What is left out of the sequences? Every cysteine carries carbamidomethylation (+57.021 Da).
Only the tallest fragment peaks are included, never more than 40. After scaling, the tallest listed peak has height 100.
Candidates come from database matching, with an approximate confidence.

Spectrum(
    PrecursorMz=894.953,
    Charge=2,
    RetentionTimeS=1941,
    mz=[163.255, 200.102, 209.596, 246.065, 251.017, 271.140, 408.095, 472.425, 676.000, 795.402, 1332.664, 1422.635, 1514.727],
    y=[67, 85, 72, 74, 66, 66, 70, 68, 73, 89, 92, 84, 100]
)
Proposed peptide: AQASVDEDKAKELEQK
Probability: 90%
Modified residues: none
Molecular formula: C74H125N21O30
Monoisotopic mass: 1787.8901 Da
Bond coverage: 4 of 15
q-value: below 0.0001
Protein match: Signal recognition particle protein (ffh, A0ABN3Z955)
Fragment annotation:
200.102  b2
271.140  b3
795.402  y14++
1332.664  y11
1514.727  b14

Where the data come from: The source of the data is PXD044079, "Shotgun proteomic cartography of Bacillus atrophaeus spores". The sample material stems from Bacillus atrophaeus ATCC 9372. Experimental condition: strain: ATCC 9372; material: spores; extract: SDS-PAGE single band, trypsin digest. enzyme=trypsin. MS used: Q Exactive HF.